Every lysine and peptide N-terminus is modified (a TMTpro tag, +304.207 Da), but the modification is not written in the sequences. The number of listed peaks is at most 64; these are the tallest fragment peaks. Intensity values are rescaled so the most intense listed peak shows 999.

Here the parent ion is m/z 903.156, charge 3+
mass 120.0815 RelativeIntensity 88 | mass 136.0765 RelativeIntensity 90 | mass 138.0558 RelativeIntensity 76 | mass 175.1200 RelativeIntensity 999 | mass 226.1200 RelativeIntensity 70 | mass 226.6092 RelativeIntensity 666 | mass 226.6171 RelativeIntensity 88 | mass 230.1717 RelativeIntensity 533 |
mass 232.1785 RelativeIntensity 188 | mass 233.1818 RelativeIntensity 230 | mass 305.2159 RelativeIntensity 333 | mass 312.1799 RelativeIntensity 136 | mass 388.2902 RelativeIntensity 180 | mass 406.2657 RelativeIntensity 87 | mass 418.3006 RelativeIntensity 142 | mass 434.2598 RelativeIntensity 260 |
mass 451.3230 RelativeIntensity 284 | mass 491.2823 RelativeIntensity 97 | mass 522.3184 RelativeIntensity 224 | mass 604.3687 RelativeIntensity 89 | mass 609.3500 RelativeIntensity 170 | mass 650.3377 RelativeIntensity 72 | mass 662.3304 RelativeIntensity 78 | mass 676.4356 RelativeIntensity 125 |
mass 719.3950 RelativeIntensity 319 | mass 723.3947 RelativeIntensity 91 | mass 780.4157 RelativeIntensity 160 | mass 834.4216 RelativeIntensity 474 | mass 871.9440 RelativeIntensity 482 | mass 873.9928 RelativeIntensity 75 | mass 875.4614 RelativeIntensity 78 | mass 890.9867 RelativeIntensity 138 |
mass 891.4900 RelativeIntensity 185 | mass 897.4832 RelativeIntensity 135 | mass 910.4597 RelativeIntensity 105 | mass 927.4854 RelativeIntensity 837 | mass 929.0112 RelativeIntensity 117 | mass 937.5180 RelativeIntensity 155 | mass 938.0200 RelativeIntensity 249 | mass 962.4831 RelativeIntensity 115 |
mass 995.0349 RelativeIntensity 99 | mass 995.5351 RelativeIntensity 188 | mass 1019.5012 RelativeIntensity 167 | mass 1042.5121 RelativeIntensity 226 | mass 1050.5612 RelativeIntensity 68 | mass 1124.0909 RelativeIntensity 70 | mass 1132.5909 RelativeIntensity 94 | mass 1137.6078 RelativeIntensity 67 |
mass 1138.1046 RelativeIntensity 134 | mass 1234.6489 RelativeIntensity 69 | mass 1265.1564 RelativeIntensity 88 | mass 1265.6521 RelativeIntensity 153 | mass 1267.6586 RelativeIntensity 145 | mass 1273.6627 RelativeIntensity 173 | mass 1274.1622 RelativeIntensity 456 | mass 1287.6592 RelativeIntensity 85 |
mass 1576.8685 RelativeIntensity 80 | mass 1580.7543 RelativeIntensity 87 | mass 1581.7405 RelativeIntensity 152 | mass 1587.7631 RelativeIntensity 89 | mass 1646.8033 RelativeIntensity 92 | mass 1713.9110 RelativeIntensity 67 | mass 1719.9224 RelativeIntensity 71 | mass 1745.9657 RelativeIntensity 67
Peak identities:
- 175.12: y1
- 312.18: y2
- 522.32: y4
- 609.35: y5
- 723.39: y6
- 780.42: y7
- 927.49: y8
- 1042.51: y9
- 1745.97: y13
- 937.52: y14^2+
- 995.03: y15^2+
- 1137.61: y18^2+
- 434.26: b1
- 491.28: b2
- 604.37: b3
- 719.40: b4
- 834.42: b5
- 962.48: b6
- 1019.50: b7
- 1132.59: b8
- 890.99: b11^2+
- 910.46: y8-17
- 929.01: y14-17^2+
- 406.27: a1
- 897.48: prec-17^3+
- 120.08: imm F
- 305.22: cleaved tag
- 891.49: b11^2+ M+1
- 938.02: y14^2+ M+1
- 995.54: y15^2+ M+1
- 1138.10: y18^2+ M+1
Assignment: EGLDDQGLTKDFGNSPLHR
Posterior probability: 99%
Lower-ranked matches: nothing close
Elemental formula: C105[13C]14H189N29[15N]4O38
Calculated mass: 2706.4222 Da
Intensity explained: 55%
Bonds covered: 16 of 18
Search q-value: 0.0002
Organism: Mus musculus
Residues whose order the peaks leave open: T9-K10, P16-L17

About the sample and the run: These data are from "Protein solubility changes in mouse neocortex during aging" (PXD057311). The biological material was derived from Mus musculus. Recorded for this sample: run type: fraction series; material: neocortex; fraction: basic pH fraction 64. Protease: trypsin. Instrument = Orbitrap Exploris 480; fragmentation = HCD.